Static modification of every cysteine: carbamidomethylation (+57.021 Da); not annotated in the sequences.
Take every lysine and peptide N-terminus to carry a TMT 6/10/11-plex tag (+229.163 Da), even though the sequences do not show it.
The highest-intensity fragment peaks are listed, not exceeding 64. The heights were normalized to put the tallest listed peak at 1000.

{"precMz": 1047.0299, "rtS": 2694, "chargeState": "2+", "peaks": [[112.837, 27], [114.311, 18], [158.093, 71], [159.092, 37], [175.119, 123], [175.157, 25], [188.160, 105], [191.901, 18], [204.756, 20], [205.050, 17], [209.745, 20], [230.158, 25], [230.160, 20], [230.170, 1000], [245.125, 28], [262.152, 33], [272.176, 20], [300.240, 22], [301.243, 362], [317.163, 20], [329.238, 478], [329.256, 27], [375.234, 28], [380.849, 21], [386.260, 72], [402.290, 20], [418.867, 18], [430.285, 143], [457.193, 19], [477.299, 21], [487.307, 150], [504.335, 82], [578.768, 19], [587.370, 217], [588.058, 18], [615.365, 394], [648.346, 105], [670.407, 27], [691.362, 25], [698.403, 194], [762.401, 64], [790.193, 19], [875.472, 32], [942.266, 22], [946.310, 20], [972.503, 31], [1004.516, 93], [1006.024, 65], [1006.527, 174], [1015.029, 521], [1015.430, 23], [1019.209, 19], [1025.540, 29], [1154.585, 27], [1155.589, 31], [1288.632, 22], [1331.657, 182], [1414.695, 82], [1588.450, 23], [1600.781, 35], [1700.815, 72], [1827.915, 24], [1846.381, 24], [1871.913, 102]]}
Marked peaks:
y1 175.119
y2 262.152
y3 375.234
y5 648.346
y7 875.472
y8 1004.516
y11 1331.657
b1 329.238
b2 430.285
b3 487.307
b4 615.365
b5 762.401
y1-NH3 158.093
y2-NH3 245.125
y12-CH4SO 1414.695
b5-CH4SO 698.403
b8-CH4SO 1025.540
b9-CH4SO 1154.585
b13-H2O 1700.815
a1 301.243
a2 402.290
a4 587.370
p-CH4SO 2+ 1015.029
internal PTEE 457.193
W immonium 159.092
cleaved tag 230.170
b9-CH4SO M+1 1155.589
Top candidate: VTGQM[Oxidation]PTEEQVSWLSR
P(correct): 99%
Modifications: oxidation on M5 | Molecular formula: C87[13C]4H146N23[15N]O30S | Mass error: -0.5 ppm | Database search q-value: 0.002 | Protein's organism: Mus musculus | Termini: one end was not made by the enzyme | Order not fixed by the main ion series: P6-E8, Q10-V11, S12-W13

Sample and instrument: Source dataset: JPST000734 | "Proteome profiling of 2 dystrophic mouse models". The sample derives from Mus musculus. The sample: strain: C57BL/6 background; material: tibialis anterior muscle; health: mixed: healthy and Duchenne muscular dystrophy models; multiplexed genotypes: wild type, mdx, mdx52 (3 mice each); fraction: IEF fraction 50. The sample was digested using trypsin. Fragmentation was carried out by HCD, with Q Exactive as the instrument.